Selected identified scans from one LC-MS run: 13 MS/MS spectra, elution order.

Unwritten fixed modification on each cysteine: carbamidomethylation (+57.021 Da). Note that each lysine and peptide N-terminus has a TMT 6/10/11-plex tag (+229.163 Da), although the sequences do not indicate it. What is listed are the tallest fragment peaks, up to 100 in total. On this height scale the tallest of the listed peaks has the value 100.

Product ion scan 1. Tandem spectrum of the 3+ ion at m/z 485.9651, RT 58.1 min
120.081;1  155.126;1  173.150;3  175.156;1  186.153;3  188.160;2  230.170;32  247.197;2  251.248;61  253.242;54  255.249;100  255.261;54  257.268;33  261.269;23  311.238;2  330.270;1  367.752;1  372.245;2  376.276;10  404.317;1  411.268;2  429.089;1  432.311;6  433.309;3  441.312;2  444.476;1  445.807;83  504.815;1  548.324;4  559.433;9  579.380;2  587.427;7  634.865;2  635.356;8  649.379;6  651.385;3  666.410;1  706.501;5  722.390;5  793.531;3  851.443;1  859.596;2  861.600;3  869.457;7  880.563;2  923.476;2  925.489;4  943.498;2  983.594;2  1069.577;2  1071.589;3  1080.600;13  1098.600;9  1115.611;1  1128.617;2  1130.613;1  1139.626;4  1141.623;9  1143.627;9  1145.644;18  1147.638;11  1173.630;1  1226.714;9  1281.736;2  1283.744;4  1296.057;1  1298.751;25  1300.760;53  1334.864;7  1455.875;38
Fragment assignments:
y1	376.276
y3	548.324
y4	635.356
y5	722.390
y6	869.457
b1	587.427
b2²⁺	367.752
b3²⁺	411.268
b6	1080.600
y6-H2O	851.443
a1	559.433
a2	706.501
a3	793.531
p	1455.875
F immonium	120.081
tag ion	230.170
Best match: KFSSGDK
Est. probability: 90%
Precursor error: +2.3 ppm
Backbone bonds with an ion: 5 of 6
Protein match: Phosphoglucomutase 1 (A0A3Q2CA10)
Location: 457-463
Taxon: Cyprinodon variegatus
Observed mass: 1454.873 Da

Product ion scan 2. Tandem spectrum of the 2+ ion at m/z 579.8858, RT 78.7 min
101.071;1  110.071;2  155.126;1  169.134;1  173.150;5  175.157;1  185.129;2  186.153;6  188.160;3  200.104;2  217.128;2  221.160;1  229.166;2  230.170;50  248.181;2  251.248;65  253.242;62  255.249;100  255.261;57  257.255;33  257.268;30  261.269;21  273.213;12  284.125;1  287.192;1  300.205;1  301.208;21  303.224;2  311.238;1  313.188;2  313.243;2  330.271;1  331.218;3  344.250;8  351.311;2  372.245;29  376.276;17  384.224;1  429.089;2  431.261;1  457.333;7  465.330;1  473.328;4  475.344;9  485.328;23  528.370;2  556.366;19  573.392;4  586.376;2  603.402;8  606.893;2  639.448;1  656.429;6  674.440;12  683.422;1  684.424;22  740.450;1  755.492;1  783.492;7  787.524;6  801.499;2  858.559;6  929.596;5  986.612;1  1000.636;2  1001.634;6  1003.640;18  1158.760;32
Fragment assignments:
y1	376.276
y2	475.344
y3	603.402
y4	674.440
y5	787.524
y6	858.559
b1	301.208
b2	372.245
b3	485.328
b4	556.366
b5	684.424
b6	783.492
y3-NH3	586.376
y4-H2O	656.429
a1	273.213
a2	344.250
a3	457.333
a4	528.370
a6	755.492
p	1158.760
LAQ internal	313.188
ALAQ internal	384.224
Q immonium	101.071
tag ion	230.170
Best match: AALAQVK
Est. probability: 99%
Precursor error: +2.8 ppm
Backbone bonds with an ion: 6 of 6
Protein match: Ubiquinol-cytochrome c reductase core protein 2b (A0A3Q2DA38)
Location: 348-354
Taxon: Cyprinodon variegatus
Observed mass: 1157.757 Da

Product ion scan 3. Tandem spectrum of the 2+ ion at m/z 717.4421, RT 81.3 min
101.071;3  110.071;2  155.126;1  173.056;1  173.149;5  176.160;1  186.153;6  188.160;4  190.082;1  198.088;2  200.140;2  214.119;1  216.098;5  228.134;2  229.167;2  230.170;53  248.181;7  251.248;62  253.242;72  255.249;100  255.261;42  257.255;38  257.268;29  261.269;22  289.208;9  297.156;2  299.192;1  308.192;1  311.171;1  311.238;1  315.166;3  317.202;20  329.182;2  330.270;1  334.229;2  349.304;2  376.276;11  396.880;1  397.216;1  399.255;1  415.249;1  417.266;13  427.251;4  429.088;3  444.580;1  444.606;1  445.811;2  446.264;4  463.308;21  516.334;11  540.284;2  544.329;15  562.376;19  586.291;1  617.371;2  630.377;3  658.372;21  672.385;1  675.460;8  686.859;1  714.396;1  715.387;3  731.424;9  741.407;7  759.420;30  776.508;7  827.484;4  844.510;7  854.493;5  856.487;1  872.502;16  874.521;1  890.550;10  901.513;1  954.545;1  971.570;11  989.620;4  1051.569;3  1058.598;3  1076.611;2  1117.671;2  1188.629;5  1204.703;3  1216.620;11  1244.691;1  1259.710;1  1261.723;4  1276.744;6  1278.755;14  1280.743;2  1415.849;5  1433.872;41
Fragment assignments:
y1	376.276
y2	463.308
y3	562.376
y4	675.460
y5	776.508
y6	890.550
y7	989.620
y8	1117.671
b1	317.202
b3	544.329
b4	658.372
b5	759.420
b6	872.502
b7	971.570
b8	1058.598
b2-H2O	427.251
b5-H2O	741.407
b6-H2O	854.493
b7-NH3	954.545
a1	289.208
a2	417.266
a3	516.334
a4	630.377
a5	731.424
a6	844.510
p	1433.872
VNT-H2O internal	297.156
NTI-H2O internal	311.171
VNT internal	315.166
NTI internal	329.182
Q immonium	101.071
tag ion	230.170
Best match: SQVNTIVSK
Est. probability: 99%
Precursor error: +2.9 ppm
Backbone bonds with an ion: 8 of 8
Protein match: Zgc:110843 (A0A3Q2DCZ6)
Location: 45-53
Taxon: Cyprinodon variegatus
Observed mass: 1432.870 Da

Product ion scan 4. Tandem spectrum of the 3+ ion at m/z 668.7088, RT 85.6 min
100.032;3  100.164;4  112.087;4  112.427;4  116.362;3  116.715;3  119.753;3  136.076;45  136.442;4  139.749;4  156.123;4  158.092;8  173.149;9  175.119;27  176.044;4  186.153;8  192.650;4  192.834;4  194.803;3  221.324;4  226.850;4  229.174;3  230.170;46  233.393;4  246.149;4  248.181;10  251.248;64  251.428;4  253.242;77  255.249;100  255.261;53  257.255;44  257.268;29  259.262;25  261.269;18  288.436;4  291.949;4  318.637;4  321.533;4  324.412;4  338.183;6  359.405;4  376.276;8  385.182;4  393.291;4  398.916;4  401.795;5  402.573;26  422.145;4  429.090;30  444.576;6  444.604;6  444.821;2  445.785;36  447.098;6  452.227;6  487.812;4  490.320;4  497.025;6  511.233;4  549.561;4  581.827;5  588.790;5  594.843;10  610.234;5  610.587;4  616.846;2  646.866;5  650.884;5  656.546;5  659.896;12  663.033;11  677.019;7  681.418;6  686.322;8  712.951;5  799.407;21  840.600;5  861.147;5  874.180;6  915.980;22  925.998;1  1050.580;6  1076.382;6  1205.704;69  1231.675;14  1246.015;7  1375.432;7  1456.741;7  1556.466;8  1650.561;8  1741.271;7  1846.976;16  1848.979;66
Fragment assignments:
y1	175.119
y2	338.183
y3	452.227
y5	686.322
y6	799.407
b6	1205.704
b7²⁺	659.896
y1-NH3	158.092
b6-NH3²⁺	594.843
b7-H2O²⁺	650.884
p-NH3³⁺	663.033
R-NH3 immonium	112.087
Y immonium	136.076
tag ion	230.170
Best match: RKEFADIAYNYR
Est. probability: 90%
Precursor error: +2.6 ppm
Backbone bonds with an ion: 5 of 11
Protein match: Phenylalanine-4-hydroxylase (A0A3Q2D4E9)
Location: 183-194
Taxon: Cyprinodon variegatus
Observed mass: 2003.105 Da

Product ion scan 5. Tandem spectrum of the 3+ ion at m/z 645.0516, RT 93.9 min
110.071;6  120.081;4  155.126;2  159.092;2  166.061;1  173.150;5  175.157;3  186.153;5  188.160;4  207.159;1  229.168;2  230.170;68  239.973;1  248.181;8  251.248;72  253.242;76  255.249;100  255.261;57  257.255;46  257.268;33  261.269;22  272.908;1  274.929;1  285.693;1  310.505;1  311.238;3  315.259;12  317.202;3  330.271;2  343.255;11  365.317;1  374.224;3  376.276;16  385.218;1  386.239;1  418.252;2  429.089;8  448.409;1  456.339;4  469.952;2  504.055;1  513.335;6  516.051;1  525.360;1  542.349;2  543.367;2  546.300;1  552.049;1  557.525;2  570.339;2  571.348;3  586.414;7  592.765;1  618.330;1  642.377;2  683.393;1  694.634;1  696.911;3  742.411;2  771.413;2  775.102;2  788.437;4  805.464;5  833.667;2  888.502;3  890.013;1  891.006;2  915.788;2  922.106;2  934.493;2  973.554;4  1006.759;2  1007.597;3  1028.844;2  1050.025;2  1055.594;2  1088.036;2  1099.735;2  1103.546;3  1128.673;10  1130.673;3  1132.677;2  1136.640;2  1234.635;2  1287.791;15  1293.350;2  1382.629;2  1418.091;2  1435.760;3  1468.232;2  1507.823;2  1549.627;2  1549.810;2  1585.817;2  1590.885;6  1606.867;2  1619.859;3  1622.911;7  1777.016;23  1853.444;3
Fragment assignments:
y1	376.276
y2	513.335
y3	642.377
y4	771.413
y5	1128.673
y9	1590.885
b1	343.255
b2	456.339
b3	543.367
b5	805.464
b3-H2O	525.360
a1	315.259
H immonium	110.071
F immonium	120.081
tag ion	230.170
Best match: LLSFDKEEHK
Est. probability: 90%
Precursor error: +2.1 ppm
Backbone bonds with an ion: 8 of 9
Protein match: Glutathione S-transferase rho (A0A3Q2D2X7)
Location: 35-44
Taxon: Cyprinodon variegatus
Observed mass: 1932.133 Da

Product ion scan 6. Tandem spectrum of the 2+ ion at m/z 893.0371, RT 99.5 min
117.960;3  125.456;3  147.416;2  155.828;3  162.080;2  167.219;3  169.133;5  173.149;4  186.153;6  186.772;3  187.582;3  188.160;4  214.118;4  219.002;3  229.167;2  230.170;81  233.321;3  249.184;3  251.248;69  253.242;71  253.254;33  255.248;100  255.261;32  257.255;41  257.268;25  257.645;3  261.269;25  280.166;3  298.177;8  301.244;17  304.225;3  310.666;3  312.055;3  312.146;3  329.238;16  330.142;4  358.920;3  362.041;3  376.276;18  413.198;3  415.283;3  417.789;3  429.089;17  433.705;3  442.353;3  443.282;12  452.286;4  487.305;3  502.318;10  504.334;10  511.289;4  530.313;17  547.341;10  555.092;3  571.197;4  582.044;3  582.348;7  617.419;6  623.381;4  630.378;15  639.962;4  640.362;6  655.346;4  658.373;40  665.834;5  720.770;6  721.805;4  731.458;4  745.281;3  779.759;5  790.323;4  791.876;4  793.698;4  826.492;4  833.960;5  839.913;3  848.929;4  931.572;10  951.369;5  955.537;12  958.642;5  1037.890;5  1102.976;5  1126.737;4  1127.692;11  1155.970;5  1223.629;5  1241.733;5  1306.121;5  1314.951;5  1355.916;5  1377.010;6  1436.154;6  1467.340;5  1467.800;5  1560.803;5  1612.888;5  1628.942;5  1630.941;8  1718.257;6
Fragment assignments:
y1	376.276
y2	504.334
y3	617.419
y4	731.458
y6	931.572
y8	1127.692
b1	329.238
b2	443.282
b3	530.313
b4	658.373
b7	955.537
y2-NH3	487.305
b4-H2O	640.362
a1	301.244
a2	415.283
a3	502.318
a4	630.378
tag ion	230.170
Best match: VNSQPVTVNLQK
Est. probability: 99%
Precursor error: +1.9 ppm
Backbone bonds with an ion: 10 of 11
Protein match: Alpha-mannosidase (A0A3Q2E2J6)
Location: 866-877
Taxon: Cyprinodon variegatus
Observed mass: 1784.060 Da

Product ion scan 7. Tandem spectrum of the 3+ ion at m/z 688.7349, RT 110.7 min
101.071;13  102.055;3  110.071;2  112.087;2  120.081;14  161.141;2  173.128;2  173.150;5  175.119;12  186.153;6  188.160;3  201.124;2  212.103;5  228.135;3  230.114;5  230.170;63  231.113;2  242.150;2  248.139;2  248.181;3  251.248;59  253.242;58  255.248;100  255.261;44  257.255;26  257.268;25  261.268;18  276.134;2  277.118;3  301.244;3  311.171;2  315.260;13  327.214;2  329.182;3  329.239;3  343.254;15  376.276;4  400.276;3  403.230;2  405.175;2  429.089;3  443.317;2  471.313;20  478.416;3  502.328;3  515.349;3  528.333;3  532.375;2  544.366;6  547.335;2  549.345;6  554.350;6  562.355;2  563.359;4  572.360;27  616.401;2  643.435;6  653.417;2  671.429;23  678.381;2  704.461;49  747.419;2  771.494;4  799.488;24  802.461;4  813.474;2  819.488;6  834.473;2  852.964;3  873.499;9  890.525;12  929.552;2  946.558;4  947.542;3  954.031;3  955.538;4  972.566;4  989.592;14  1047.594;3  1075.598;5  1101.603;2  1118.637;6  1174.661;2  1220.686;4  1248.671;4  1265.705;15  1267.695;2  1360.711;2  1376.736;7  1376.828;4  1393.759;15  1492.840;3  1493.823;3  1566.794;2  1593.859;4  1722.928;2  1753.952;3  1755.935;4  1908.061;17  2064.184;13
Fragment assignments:
y1	175.119
y2	532.375
y4	704.461
y5	819.488
y6	890.525
y7	989.592
y8	1118.637
y9	1265.705
y10	1393.759
y11	1492.840
b1	343.254
b2	471.313
b3	572.360
b4	671.429
b5	799.488
b6	946.558
b7	1075.598
b8	1174.661
y2-NH3	515.349
y3-NH3	616.401
y5-NH3	802.461
y6-NH3	873.499
y7-NH3	972.566
y8-NH3	1101.603
y9-NH3	1248.671
y10-NH3	1376.736
y13-NH3²⁺	852.964
b3-H2O	554.350
b4-H2O	653.417
a1	315.260
a2	443.317
a3	544.366
a4	643.435
a5	771.494
p	2064.184
QTV-H2O internal	311.171
QTV internal	329.182
QFE internal	405.175
Q immonium	101.071
E immonium	102.055
R-NH3 immonium	112.087
F immonium	120.081
tag ion	230.170
Best match: LQTVQFEVADATKR
Est. probability: 99%
Precursor error: +2.3 ppm
Backbone bonds with an ion: 12 of 13
Observed mass: 2063.183 Da

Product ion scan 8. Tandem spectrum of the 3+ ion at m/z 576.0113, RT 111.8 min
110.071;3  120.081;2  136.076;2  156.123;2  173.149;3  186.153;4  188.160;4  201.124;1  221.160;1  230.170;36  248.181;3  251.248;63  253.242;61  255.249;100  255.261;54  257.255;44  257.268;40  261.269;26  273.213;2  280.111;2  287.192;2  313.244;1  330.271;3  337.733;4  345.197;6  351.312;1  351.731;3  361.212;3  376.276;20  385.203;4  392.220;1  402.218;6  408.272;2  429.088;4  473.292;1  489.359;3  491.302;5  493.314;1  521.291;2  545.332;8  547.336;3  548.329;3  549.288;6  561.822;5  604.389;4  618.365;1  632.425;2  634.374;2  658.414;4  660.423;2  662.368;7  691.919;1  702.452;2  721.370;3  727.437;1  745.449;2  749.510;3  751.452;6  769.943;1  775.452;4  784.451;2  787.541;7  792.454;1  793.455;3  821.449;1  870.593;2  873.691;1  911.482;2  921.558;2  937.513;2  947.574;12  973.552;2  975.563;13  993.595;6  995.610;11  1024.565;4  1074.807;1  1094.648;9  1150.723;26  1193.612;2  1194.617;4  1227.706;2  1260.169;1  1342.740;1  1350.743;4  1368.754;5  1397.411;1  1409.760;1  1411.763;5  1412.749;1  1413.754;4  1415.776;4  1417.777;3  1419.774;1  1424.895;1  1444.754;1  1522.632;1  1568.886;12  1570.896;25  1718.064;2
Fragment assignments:
y1	376.276
y2	491.302
y3	604.389
y4	751.452
y5	911.482
y6	1024.565
b1	345.197
b2	702.452
b2²⁺	351.731
b3²⁺	408.272
b4	975.563
b5²⁺	561.822
b6²⁺	618.365
b7	1350.743
y2-H2O	473.292
a3	787.541
a4	947.574
F immonium	120.081
tag ion	230.170
Best match: DKLCFLDK
Est. probability: 90%
Precursor error: +1.0 ppm
Backbone bonds with an ion: 7 of 7
Protein match: Very-long-chain enoyl-CoA reductase (A0A3Q2DYF0)
Location: 15-22
Taxon: Cyprinodon variegatus
Observed mass: 1725.012 Da

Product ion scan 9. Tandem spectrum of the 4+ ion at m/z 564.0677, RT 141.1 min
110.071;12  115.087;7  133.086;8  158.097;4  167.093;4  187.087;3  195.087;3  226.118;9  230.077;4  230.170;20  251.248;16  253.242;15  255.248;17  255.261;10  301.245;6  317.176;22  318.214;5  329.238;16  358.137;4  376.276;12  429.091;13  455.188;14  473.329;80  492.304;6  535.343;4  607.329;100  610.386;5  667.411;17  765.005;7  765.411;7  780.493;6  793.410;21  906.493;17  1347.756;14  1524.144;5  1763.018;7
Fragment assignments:
y1	376.276
y2	473.329
y3	610.386
y4	667.411
y5	780.493
y10	1347.756
b1	329.238
b2	492.304
b3	607.329
b4	793.410
b5	906.493
a1	301.245
a4	765.411
GH-CO internal	167.093
GH internal	195.087
PQ internal	226.118
ND internal	230.077
QND internal	358.137
PQND internal	455.188
H immonium	110.071
tag ion	230.170
Best match: VYDWIPQNDLLGHPK
Est. probability: 99%
Precursor error: +2.6 ppm
Backbone bonds with an ion: 10 of 14
Protein match: UDP-glucuronosyltransferase (A0A3Q2D3K9)
Location: 352-366
Taxon: Cyprinodon variegatus
Observed mass: 2252.242 Da

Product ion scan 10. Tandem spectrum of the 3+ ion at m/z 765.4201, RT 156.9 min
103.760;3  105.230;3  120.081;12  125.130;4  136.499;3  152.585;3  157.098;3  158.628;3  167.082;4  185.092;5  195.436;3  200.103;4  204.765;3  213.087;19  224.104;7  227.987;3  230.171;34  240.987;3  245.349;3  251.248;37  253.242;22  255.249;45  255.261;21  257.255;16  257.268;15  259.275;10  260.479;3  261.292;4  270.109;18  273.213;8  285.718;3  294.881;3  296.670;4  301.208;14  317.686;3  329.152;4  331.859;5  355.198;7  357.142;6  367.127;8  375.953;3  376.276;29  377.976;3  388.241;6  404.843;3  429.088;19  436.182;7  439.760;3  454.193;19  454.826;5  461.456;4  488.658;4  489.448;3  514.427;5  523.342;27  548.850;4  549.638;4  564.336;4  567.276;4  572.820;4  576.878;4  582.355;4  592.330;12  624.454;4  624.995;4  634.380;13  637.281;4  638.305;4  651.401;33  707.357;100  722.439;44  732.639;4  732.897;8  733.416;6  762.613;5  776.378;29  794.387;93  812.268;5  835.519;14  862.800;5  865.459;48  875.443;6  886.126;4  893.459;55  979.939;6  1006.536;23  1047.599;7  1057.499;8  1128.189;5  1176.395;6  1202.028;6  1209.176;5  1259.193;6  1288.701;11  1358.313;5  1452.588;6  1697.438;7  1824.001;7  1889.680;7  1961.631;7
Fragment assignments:
y1	376.276
y2	523.342
y3	651.401
y4	722.439
y5	835.519
y7	1047.599
y10	1288.701
b1	301.208
b2	388.241
b4	592.330
b5	707.357
b6	794.387
b7	893.459
b8	1006.536
y3-NH3	634.380
y3-NH3²⁺	317.686
b6-H2O	776.378
b7-H2O	875.443
a1	273.213
a4	564.336
a7	865.459
PS-CO internal	157.098
PS-H2O internal	167.082
PS internal	185.092
AQ internal	200.103
PD internal	213.087
GPD internal	270.109
LPSG internal	355.198
SGPD internal	357.142
PSGPD internal	454.193
PSGPDI internal	567.276
F immonium	120.081
tag ion	230.171
Best match: ASGFDSVLPSGPDIAQFK
Est. probability: 99%
Precursor error: +1.1 ppm
Backbone bonds with an ion: 13 of 17
Protein match: ADP-ribosylation factor GTPase activating protein 2 (A0A3Q2E4Y5)
Location: 288-305
Taxon: Cyprinodon variegatus
Observed mass: 2293.238 Da

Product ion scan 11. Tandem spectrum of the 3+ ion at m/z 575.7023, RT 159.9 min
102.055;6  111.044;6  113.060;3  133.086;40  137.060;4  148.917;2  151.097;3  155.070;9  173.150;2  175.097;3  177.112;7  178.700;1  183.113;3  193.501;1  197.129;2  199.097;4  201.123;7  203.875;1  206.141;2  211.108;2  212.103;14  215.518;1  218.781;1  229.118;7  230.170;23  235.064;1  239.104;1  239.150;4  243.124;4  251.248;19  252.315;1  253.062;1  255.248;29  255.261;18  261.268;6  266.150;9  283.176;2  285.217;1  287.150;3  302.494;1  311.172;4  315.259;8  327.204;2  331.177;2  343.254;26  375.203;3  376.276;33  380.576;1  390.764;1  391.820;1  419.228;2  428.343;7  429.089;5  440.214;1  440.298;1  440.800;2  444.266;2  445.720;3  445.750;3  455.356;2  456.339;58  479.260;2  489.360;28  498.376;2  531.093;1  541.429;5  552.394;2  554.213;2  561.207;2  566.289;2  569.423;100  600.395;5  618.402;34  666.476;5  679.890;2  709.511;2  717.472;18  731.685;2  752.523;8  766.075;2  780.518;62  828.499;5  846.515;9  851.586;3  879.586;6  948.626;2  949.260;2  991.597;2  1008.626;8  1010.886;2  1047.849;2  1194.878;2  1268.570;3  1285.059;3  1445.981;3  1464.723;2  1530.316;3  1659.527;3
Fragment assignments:
y1	376.276
y2	489.360
y3	618.402
y4	717.472
y5	846.515
b1	343.254
b2	456.339
b3	569.423
b4	666.476
b5	780.518
b6	879.586
b7	1008.626
y3-H2O	600.395
y5-H2O	828.499
b7-NH3	991.597
a1	315.259
a2	428.343
a3	541.429
a5	752.523
a6	851.586
VE-CO internal	201.123
VE-H2O internal	211.108
PN internal	212.103
VE internal	229.118
PNV internal	311.172
PNVE internal	440.214
E immonium	102.055
tag ion	230.170
Best match: LILPNVEVELK
Est. probability: 99%
Precursor error: -0.2 ppm
Backbone bonds with an ion: 10 of 10
Protein match: Isocitrate dehydrogenase [NADP] (A0A3Q2DA04)
Location: 72-82
Taxon: Cyprinodon variegatus
Observed mass: 1724.085 Da

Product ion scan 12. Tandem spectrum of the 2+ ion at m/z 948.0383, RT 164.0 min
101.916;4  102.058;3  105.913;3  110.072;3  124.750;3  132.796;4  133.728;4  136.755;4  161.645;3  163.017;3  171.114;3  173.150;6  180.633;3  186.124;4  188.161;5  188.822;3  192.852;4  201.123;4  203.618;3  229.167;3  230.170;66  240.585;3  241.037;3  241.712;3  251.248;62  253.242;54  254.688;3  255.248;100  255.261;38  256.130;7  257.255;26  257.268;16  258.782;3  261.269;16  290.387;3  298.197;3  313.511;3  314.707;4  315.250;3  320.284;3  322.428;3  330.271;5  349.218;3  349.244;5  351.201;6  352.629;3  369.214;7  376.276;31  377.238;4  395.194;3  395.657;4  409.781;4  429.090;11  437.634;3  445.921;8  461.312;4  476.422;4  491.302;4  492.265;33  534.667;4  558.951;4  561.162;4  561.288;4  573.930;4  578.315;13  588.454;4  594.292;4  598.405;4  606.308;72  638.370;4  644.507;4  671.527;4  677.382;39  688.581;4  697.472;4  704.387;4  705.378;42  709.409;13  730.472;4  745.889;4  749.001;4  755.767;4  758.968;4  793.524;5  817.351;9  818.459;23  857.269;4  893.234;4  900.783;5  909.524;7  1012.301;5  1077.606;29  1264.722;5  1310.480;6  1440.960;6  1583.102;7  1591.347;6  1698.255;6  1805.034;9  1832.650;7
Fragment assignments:
y1	376.276
y2	491.302
y3	638.370
y4	709.409
y6	909.524
y8	1077.606
b1	377.238
b2	492.265
b3	606.308
b4	705.378
b5	818.459
a1	349.244
a3	578.315
a4	677.382
PAS internal	256.130
LPAS internal	369.214
tag ion	230.170
Best match: FDNVLPASLAFDK
Est. probability: 99%
Precursor error: +0.8 ppm
Backbone bonds with an ion: 10 of 12
Protein match: ATG7 autophagy related 7 homolog (S. cerevisiae) (A0A3Q2E3D4)
Location: 603-615
Taxon: Cyprinodon variegatus
Observed mass: 1894.062 Da

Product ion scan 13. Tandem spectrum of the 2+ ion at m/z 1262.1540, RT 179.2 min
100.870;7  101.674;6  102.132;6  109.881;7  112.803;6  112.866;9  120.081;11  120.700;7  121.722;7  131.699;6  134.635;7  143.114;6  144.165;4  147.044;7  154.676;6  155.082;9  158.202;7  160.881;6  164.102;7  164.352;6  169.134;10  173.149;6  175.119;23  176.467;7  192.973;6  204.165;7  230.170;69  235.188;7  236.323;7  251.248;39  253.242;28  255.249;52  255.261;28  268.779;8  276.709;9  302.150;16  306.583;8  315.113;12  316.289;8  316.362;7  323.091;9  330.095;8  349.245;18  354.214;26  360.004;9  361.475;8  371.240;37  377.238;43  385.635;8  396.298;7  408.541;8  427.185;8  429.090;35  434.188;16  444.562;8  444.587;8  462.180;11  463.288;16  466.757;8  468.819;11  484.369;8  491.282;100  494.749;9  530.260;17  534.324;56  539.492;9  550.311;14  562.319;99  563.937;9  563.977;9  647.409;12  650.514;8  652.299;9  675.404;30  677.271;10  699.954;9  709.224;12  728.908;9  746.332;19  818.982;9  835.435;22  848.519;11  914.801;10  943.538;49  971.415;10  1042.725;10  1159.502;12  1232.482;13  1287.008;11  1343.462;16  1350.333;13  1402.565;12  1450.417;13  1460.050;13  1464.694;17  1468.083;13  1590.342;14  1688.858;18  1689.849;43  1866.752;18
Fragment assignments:
y1	175.119
y3	371.240
y8	943.538
y15	1688.858
b1	377.238
b2	491.282
b3	562.319
b4	675.404
b5	835.435
y3-NH3	354.214
a1	349.245
a2	463.288
a3	534.324
a4	647.409
PGF internal	302.150
CPG internal	315.113
CPGF internal	462.180
PGFVE internal	530.260
F immonium	120.081
tag ion	230.170
Best match: FNAICPGFVETDLMTNIPVR
Est. probability: 90%
Precursor error: +2.8 ppm
Backbone bonds with an ion: 8 of 19
Protein match: 15-hydroxyprostaglandin dehydrogenase [NAD(+)] (A0A3Q2EKM4)
Location: 178-197
Taxon: Cyprinodon variegatus
Observed mass: 2522.293 Da

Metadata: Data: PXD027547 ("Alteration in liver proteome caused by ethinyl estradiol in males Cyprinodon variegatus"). This sample is of Cyprinodon variegatus origin. Conditions of this sample: run type: fraction series; material: liver; sex: male; TMT mix: 5 ethinyl estradiol 100 ng/L pools and 5 solvent control (DMSO) pools; time: 7 days exposure. Protein cleavage by trypsin. Run on LTQ Orbitrap Elite.